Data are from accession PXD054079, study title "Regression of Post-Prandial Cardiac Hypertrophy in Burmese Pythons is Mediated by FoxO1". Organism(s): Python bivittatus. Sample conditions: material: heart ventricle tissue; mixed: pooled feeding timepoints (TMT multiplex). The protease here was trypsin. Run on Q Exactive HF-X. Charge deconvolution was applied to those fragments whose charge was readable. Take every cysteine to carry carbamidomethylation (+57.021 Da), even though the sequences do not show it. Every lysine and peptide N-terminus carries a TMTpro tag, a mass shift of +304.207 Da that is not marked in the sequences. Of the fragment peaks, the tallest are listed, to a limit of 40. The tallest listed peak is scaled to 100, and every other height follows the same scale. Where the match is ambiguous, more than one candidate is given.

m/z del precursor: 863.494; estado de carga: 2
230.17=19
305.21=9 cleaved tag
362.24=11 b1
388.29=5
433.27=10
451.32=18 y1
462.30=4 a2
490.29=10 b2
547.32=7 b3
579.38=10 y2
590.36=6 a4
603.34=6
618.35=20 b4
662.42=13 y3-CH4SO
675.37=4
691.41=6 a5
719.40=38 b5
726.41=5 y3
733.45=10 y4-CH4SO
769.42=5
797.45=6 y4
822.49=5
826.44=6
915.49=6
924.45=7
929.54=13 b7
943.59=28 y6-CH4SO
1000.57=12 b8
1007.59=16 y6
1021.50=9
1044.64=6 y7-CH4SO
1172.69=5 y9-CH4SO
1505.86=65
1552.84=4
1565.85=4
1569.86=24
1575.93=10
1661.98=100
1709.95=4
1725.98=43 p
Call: GQGATPLAM[Oxidation]QK
Probability: 99%
Other possibilities: none in contention
Theoretical neutral mass: 1724.9740 Da; Matched intensity: 50%; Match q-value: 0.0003; Order not shown by the fragments: P6-L7